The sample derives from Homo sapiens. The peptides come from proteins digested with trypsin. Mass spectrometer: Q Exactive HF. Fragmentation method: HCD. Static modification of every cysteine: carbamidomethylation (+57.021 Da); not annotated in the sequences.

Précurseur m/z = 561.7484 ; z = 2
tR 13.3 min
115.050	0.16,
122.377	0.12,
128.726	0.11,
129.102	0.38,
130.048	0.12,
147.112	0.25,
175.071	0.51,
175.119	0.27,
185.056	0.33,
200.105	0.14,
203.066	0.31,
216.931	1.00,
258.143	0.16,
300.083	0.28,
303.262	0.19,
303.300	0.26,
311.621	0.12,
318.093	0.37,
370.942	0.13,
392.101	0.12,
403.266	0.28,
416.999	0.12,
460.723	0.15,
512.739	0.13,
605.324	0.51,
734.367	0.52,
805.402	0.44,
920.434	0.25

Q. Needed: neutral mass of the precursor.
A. A neutral mass of 1121.482 Da follows from (m/z − 1.00728) × 2.

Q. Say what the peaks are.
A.
y(1) +K	147.112
y(4) +AGK	403.266
y(6) +SD	605.324
y(7) +E	734.367
y(8) +A	805.402
y(9) +D	920.434
y(9)++	460.723
b(2) +DS	203.066
b(3) +D	318.093
y(1)-H2O	129.102
b(2)-H2O	185.056
b(3)-H2O	300.083
a(2)	175.071

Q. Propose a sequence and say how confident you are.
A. DSDAESDAGKK
Estimated probability: 99%

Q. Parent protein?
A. Microtubule cross-linking factor 1 (MTCL1, Q9Y4B5), residues 744 to 754 (shared; other genes: 1).